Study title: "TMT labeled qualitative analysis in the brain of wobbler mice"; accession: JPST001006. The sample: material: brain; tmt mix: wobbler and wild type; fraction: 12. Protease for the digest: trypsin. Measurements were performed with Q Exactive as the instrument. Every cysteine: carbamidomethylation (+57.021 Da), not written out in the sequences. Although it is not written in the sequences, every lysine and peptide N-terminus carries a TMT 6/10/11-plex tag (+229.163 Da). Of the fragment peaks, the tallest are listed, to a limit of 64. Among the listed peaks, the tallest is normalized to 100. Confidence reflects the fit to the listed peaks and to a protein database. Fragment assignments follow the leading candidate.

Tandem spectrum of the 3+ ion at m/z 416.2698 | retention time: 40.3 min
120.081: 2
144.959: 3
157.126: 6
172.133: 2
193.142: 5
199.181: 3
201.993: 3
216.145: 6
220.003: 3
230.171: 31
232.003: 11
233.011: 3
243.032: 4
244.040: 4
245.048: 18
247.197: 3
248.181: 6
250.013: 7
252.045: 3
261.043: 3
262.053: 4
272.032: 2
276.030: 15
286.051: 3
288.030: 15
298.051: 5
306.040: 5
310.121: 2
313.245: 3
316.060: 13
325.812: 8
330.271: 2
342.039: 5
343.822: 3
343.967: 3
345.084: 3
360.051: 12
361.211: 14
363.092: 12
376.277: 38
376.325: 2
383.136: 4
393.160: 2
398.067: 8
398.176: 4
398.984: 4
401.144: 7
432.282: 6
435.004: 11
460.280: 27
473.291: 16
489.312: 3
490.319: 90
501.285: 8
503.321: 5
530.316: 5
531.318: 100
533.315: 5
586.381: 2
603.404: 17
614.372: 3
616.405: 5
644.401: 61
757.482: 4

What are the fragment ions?
y1 (376.28), y2 (490.32), y3 (603.40), b1 (361.21), b2 (460.28), b3 (531.32), b4 (644.40), b5 (757.48), y2-NH3 (473.29), y3-NH3 (586.38), a2 (432.28), a3 (503.32), a4 (616.41), tag ion (230.17)

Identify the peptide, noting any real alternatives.
MVALLNK
P(correct): 0.98